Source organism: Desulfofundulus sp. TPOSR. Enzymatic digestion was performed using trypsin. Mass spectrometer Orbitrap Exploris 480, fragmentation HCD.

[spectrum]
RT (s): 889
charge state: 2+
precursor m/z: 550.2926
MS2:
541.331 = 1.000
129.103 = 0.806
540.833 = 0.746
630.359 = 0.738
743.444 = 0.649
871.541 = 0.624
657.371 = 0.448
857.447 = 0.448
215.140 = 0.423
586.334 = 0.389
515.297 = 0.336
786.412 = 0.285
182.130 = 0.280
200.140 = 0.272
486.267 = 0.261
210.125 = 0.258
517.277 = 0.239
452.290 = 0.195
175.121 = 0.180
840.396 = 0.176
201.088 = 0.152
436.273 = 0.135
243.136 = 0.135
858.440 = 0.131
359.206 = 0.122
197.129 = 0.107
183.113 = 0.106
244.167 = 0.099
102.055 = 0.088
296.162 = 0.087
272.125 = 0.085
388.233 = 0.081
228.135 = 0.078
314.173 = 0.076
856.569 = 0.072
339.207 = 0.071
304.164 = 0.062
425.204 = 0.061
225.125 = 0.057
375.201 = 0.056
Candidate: ELAEAAGVSPR [99%]
Mods: none
Monoisotopic mass: 1098.5669 Da
Error: +3.4 ppm
Share of listed intensity explained: 31%
Cleavages seen: 7 of 10
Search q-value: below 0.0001
Protein match: Replication restart protein PriA (priA, A0A1M6BQB5)
Observed mass: 1098.571 Da
Stretches of unproven order: E1-L2, G7-V8, S9-P10
Fragment assignments:
ion	m/z
a1	102.055
y1	175.121
a2	215.140
b2-H2O	225.125
int(AGV)	228.135
b2	243.136
int(AEA)	272.125
b3-H2O	296.162
b3	314.173
y3	359.206
b4-H2O	425.204
y5	515.297
y6	586.334
y7	657.371
y8	786.412
y9	857.447